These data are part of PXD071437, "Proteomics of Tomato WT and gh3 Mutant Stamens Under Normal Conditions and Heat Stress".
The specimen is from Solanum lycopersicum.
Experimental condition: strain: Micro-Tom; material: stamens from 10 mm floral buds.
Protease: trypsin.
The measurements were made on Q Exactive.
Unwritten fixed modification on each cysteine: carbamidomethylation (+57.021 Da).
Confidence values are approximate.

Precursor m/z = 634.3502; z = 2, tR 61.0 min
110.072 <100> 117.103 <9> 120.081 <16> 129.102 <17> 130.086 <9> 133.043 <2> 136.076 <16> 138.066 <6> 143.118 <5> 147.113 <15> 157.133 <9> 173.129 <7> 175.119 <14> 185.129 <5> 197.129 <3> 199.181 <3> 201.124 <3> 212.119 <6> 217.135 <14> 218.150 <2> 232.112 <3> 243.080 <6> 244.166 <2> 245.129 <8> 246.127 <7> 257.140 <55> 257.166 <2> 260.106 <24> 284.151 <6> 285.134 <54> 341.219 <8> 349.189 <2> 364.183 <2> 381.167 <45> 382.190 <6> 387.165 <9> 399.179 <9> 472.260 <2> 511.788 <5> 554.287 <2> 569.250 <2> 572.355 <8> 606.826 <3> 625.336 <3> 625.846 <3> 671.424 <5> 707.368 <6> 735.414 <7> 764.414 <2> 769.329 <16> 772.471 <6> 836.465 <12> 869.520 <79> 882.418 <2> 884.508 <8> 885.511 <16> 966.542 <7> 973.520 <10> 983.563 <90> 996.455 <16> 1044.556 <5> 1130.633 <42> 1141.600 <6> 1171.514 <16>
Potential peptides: {"HFNPTVLNLGR": "almost certain"}
Mods: none
Chemical formula: C57H90N18O15
Calculated mass: 1266.6833 Da
Mass error: +2.0 ppm
Matched intensity: 62%
Cleavages seen: 7 of 10
From protein: Uncharacterized protein (A0A3Q7HX59)
Protein positions: 99-109
Taxon: Solanum lycopersicum
Matched peaks: 110.07 -> Imm-H | 983.56 -> y9 | 869.52 -> y8 | 257.14 -> a2 | 285.13 -> b2 | 381.17 -> b3-H2O | 1130.63 -> y10 | 120.08 -> Imm-F | 175.12 -> y1 | 399.18 -> b3 | 341.22 -> int. LNL | 572.36 -> y5 | 966.54 -> y9-NH3 | 173.13 -> int. TV-CO | 772.47 -> y7 | 671.42 -> y6 | 625.34 -> p-H2O++ | 201.12 -> int. TV